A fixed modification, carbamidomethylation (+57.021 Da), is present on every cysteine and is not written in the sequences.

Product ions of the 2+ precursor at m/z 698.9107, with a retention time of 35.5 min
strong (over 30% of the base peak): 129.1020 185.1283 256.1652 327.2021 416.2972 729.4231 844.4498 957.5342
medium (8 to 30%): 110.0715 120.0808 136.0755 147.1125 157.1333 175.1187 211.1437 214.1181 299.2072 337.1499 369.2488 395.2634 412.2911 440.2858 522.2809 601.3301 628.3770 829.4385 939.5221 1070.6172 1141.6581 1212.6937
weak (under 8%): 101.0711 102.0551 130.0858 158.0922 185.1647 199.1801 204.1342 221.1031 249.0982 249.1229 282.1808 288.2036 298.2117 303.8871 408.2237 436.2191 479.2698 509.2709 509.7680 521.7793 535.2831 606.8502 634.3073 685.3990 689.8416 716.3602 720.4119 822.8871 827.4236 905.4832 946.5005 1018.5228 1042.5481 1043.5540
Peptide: IAAAILN[Deamidated]TPDLRK
Certainty: very strong, 99%
Lower-ranked matches: none in contention
Species: Homo sapiens | Order not fixed by the main ion series: I1-A2, P9-D10, L11-R12
Identified fragments: 147.1125 y1+, 416.2972 y3+, 628.3770 y5+, 729.4231 y6+, 844.4498 y7+, 957.5342 y8+, 479.2698 y8++, 1070.6172 y9+, 1141.6581 y10+, 1212.6937 y11+, 606.8502 y11++, 185.1283 b2+, 256.1652 b3+, 327.2021 b4+, 440.2858 b5+, 129.1020 y1-H2O+, 130.0858 y1-NH3+, 827.4236 y7-NH3+, 939.5221 y8-H2O+, 157.1333 a2+, 299.2072 a4+, 412.2911 a5+, 214.1181 int AAA, 298.2117 int AIL, 369.2488 int AAIL

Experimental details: Derived from Homo sapiens. The sample: material: right atrium biopsy; clinical group: mitral valve regurgitation; fraction: 9. The peptides result from digestion with trypsin. The fragmentation method was HCD, and the measurements were made on Q Exactive.